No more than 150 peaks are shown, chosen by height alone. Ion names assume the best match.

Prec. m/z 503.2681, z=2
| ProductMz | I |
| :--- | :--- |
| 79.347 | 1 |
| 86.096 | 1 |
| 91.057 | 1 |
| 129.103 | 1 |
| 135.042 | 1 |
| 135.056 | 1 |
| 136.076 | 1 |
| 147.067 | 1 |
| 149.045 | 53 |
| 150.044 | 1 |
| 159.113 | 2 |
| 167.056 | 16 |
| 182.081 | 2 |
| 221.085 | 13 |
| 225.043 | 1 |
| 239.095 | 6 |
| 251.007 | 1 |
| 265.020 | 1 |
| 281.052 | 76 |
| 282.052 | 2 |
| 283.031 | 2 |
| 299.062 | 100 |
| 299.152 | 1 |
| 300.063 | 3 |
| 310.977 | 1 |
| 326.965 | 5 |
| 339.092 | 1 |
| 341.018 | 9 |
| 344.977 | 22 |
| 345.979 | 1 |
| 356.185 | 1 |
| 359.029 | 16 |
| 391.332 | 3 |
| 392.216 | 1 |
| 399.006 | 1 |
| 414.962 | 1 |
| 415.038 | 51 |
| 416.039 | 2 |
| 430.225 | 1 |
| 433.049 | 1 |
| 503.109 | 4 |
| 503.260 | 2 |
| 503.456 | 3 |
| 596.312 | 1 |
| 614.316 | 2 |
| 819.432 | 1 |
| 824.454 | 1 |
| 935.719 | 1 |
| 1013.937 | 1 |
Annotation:
  159.113 a2+
  614.316 b6+
  182.081 y1+
  819.432 y7+
  596.312 b6-H2O+
  136.076 Imm-Y
  356.185 b7++
  299.152 b6-NH3++
  430.225 b4+
  824.454 b8+
  86.096 Imm-L/I
  392.216 y3+
First choice: SVKDPSPLY
Match probability: 90%
Alternative assignments: none
Calculated monoisotopic mass: 1004.5179 Da
Precursor error: +3.8 ppm
Explained intensity: 3%
Backbone bonds with an ion: 5 of 8
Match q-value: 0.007
Protein: Protein Mdm4 (MDM4, O15151)
Location: 91-99
Neutral mass: 1004.522 Da

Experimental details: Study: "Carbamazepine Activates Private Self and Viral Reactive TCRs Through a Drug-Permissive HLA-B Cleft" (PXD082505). Sample source (organism): Homo sapiens. The study asks whether carbamazepine changes the HLA class I peptide repertoire of risk and non-risk HLA-B alleles, as part of explaining allele- and T-cell receptor-dependent carbamazepine hypersensitivity. Monoallelic 721.221 cells expressing HLA-B*15:02, HLA-B*57:01, HLA-B*58:01 or a B*58:01 T45M/E46A mutant were cultured without drug, with carbamazepine or with abacavir. Their HLA-bound peptides were profiled by immunopeptidomics (MAPPs). Recorded for this sample: strain: 721.221 B-lymphoblastoid cell line (monoallelic HLA); material: cells; genotype: HLA-B*15:02; treatment: no drug; extract: HLA class I-bound peptides (W6/32 immunoprecipitation, acid elution). Was there a digestion step? No, the peptides were measured without protease treatment. Spectra were acquired by HCD fragmentation; the instrument was Orbitrap Fusion.